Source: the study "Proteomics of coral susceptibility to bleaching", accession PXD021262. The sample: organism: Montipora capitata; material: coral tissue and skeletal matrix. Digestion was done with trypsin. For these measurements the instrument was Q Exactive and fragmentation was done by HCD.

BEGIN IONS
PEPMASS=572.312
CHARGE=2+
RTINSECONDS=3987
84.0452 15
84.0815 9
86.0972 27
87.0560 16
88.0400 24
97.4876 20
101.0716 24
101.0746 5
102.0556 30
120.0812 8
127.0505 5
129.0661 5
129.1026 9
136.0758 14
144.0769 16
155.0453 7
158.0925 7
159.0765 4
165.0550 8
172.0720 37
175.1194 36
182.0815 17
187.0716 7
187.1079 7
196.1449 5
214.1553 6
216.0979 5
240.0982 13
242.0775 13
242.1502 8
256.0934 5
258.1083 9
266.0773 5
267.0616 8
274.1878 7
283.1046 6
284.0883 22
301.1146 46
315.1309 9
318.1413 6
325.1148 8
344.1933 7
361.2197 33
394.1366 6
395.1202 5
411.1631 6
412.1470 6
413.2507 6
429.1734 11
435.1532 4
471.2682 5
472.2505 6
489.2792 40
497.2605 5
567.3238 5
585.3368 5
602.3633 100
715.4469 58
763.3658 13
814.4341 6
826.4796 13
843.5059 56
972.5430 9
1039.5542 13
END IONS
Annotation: 175.1194 [y1] | 274.1878 [y2] | 602.3633 [y5] | 715.4469 [y6] | 843.5059 [y7] | 187.0716 [b2] | 301.1146 [b3] | 429.1734 [b4] | 158.0925 [y1-NH3] | 585.3368 [y5-NH3] | 826.4796 [y7-NH3] | 413.2507 [y7-H2O++] | 283.1046 [b3-H2O] | 284.0883 [b3-NH3] | 411.1631 [b4-H2O] | 412.1470 [b4-NH3] | 102.0556 [a1] | 159.0765 [a2] | 144.0769 [internal GN-CO] | 172.0720 [internal GN] | 214.1553 [internal QI-CO] | 242.1502 [internal QI] | 84.0452 [immonium E-H2O] | 86.0972 [immonium L/I] | 87.0560 [immonium N] | 101.0716 [immonium Q]
Likeliest peptide: EGNQITINVR
Reliability: moderate, 80%
Other contenders: EGNQIITNVR (very weak, 20%)
The peaks leave doubt about the order of one residue pair.
Observed mass: 1142.609 Da